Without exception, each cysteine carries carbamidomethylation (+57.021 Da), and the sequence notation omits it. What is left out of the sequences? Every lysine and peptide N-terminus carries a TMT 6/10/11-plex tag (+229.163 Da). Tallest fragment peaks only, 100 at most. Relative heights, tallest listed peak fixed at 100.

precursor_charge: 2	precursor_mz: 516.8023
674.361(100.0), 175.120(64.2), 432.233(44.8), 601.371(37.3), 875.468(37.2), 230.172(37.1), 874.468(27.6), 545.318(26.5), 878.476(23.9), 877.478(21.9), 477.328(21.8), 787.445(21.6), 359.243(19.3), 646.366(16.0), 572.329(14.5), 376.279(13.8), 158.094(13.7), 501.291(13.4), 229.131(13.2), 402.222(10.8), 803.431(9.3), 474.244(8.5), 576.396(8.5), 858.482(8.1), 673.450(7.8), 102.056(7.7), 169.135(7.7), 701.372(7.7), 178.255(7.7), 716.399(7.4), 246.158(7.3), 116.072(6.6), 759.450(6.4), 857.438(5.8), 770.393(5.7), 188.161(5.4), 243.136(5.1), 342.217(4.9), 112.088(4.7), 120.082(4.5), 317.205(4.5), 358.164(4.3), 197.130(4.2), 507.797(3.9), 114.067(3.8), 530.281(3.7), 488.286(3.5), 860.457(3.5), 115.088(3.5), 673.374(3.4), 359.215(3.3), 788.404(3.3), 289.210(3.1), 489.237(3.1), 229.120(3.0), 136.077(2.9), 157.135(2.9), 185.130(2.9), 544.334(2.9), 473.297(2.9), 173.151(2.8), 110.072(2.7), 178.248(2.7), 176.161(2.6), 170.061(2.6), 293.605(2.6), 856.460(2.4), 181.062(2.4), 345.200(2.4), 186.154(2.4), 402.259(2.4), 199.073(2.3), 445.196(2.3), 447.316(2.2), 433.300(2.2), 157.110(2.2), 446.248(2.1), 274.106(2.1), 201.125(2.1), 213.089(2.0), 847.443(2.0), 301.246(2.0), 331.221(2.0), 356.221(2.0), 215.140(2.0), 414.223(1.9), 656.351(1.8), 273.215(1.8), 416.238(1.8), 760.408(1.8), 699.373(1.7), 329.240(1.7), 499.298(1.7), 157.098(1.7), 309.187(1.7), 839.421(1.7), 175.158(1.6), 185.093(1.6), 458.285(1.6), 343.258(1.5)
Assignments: {"175.120": "y1", "246.158": "y2", "359.243": "y3", "488.286": "y4", "601.371": "y5", "716.399": "y6", "317.205": "b1", "432.233": "b2", "545.318": "b3", "674.361": "b4", "787.445": "b5", "858.482": "b6", "157.110": "y1-H2O", "158.094": "y1-NH3", "229.131": "y2-NH3", "342.217": "y3-NH3", "699.373": "y6-NH3", "414.223": "b2-H2O", "656.351": "b4-H2O", "289.210": "a1", "646.366": "a4", "759.450": "a5", "507.797": "parent-H2O(2+)", "157.135": "internal-IA-CO", "185.130": "internal-IA", "201.125": "internal-DL-CO", "215.140": "internal-LE-CO", "229.120": "internal-DL", "243.136": "internal-LE", "356.221": "internal-LEI", "358.164": "internal-DLE", "102.056": "immonium E", "112.088": "immonium R-NH3", "230.172": "intact tag"}
Putative peptide: SDLEIAR (0.80); or SDIEIAR (0.20)
The sequence fits with Ile and with Leu.
Neutral mass: 1031.590 Da
Probable co-eluting peptide: GDVAESSPVTK, charge 3, m/z 516.63; its peaks: y1 376.279, b2 402.222, y2 477.328, b3 501.291, b4 572.329, y3 576.396, y4 673.450, b5 701.372, b6 788.404

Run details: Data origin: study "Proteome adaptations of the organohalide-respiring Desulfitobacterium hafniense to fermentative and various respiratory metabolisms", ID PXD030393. The sample under study is from Desulfitobacterium hafniense DCB-2. Sample conditions: strain: DCB-2; material: cells; extract: OFF-Gel peptide fraction; fraction: 01. For digestion, trypsin was used. The mass spectrometer used was Orbitrap Fusion Lumos, with HCD as the fragmentation method.